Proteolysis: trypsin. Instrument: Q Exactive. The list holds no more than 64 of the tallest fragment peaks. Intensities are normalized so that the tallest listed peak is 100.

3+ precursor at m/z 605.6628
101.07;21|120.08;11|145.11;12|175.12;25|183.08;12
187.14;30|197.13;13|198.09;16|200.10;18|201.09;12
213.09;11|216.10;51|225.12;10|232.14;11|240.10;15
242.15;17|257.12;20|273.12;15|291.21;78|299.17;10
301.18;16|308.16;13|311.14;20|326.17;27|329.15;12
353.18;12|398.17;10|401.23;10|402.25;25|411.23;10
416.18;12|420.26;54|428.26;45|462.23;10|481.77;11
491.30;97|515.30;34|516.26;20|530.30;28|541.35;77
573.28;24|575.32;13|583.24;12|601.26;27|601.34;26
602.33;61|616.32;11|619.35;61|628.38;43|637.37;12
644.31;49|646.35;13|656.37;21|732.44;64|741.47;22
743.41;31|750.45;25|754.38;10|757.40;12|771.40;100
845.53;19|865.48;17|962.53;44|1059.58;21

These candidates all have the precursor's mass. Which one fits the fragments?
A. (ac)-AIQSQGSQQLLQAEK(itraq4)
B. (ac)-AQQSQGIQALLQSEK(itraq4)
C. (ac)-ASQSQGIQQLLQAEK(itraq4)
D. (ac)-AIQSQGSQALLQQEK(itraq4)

Selected: C, (ac)-ASQSQGIQQLLQAEK(itraq4).

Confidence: 0.99
Labelled peaks: immonium Q 101.07; intact tag 145.11; b2-H2O 183.08; b2 201.09; int. SQG 273.12; y1 291.21; int. QGI 299.17; y4-H2O++ 301.18; b3-H2O 311.14; b3 329.15; b4-H2O 398.17; y2-H2O 402.25; b4 416.18; y2 420.26; y3 491.30; b6-H2O 583.24; b6 601.26; y4-H2O 601.34; y4-NH3 602.33; y4 619.35; y5 732.44; y6 845.53